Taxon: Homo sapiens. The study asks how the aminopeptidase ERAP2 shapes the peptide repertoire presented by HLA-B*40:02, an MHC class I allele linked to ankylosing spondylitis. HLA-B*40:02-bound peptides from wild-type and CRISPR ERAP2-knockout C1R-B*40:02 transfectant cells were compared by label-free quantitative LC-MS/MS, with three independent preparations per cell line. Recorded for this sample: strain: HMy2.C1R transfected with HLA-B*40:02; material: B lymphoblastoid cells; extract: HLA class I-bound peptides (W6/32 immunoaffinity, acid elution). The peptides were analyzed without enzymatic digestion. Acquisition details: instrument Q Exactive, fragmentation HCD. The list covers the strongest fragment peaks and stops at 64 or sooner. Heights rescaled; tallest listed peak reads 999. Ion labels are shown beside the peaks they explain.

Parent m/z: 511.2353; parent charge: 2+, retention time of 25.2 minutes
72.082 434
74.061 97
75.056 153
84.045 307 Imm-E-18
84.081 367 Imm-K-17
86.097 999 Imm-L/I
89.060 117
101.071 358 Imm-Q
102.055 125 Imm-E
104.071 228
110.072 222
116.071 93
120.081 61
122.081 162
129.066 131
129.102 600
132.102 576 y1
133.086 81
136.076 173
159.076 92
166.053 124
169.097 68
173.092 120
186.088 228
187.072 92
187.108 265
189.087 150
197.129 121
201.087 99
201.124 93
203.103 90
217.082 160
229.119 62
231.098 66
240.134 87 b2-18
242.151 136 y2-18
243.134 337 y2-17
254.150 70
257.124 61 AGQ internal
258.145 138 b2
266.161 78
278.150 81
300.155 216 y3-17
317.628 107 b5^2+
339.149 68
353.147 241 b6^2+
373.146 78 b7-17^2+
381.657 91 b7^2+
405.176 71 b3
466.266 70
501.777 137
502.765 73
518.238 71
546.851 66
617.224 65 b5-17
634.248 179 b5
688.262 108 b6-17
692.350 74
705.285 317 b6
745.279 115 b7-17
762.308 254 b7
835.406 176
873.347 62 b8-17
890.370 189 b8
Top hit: KEM[+15.9949]DNAGQL [99%]
PTMs: oxidation on M3 | Molecular formula: C40H68N12O17S | Protein's organism: Homo sapiens | Precursor neutral mass: 1020.456 Da | Residues whose order the peaks leave open: K1-E2, D4-N5